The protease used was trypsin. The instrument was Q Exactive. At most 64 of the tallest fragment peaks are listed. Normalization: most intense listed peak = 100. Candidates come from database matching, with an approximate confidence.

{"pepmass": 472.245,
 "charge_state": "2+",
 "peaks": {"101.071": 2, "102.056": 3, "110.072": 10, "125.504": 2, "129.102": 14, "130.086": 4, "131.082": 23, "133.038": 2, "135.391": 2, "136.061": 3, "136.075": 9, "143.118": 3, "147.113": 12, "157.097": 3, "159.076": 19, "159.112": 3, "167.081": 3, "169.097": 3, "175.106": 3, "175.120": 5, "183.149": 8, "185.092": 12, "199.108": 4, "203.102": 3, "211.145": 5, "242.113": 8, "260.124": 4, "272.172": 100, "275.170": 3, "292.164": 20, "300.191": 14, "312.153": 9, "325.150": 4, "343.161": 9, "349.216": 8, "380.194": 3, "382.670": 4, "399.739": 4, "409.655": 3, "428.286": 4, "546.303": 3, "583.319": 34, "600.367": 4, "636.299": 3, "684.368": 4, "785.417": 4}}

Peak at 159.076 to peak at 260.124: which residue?
The gap equals 101.048 and corresponds to threonine (T), which has a residue mass of 101.048.

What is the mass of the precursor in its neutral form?
That works out to 942.475 Da: (m/z − 1.00728) × 2.

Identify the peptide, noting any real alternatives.
SATTPVDPR (secure)

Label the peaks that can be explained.
272.172: y2; 583.319: y5; 131.082: a2; 292.164: y5^2; 159.076: b2; 185.092: internal TT-H2O; 312.153: internal PVD; 343.161: b4-H2O; 242.113: b3-H2O; 175.120: y1; 199.108: internal TP; 260.124: b3; 684.368: y6; 785.417: y7; 175.106: internal TT-CO; 203.102: internal TT

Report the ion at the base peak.
m/z 272.172 = y2; the last 2 residues (PR), charge 1+.

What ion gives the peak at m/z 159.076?
Ion b2 is the peak at m/z 159.076: the first 2 residues (SA), charge 1+.

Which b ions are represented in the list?
b2 and b3.

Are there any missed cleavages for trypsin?
No, none.